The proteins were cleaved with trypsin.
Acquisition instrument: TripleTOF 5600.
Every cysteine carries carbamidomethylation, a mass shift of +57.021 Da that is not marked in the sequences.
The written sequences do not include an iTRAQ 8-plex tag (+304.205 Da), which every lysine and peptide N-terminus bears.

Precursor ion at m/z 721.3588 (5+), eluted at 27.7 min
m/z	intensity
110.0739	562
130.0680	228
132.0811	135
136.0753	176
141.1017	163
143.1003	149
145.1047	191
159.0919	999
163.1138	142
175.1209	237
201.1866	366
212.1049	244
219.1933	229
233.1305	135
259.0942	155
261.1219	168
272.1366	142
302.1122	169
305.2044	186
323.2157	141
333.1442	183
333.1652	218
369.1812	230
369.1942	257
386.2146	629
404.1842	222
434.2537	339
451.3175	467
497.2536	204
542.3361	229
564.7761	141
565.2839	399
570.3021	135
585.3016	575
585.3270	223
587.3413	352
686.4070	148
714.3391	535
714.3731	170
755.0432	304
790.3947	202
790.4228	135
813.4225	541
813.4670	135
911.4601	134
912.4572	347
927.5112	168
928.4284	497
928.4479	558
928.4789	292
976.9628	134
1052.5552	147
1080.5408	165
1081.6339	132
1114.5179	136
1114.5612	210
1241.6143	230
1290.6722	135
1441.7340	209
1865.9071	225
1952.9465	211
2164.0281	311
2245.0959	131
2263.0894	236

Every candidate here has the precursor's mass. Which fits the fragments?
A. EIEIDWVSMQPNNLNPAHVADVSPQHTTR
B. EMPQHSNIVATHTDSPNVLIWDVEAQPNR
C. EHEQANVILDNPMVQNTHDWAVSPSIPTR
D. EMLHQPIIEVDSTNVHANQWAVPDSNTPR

It's B: EMPQHSNIVATHTDSPNVLIWDVEAQPNR. Matched ions (b and y): 2 for A, 17 for B, 3 for C and 2 for D.

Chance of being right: 0.99
Ion assignments: 110.0739 = immonium H, 159.0919 = immonium W, 175.1209 = y1, 272.1366 = y2-17, 302.1122 = internal WD, 369.1942 = y3-17, 386.2146 = y3, 434.2537 = b1, 497.2536 = y4-17, 564.7761 = b7^2, 585.3016 = y5, 714.3391 = y6, 755.0432 = b18^3, 790.3947 = b4, 813.4225 = y7, 928.4479 = y8, 976.9628 = b15^2, 1114.5179 = y9, 1241.6143 = b8, 1865.9071 = b14, 1952.9465 = b15, 2164.0281 = b17, 2245.0959 = b18-18, 2263.0894 = b18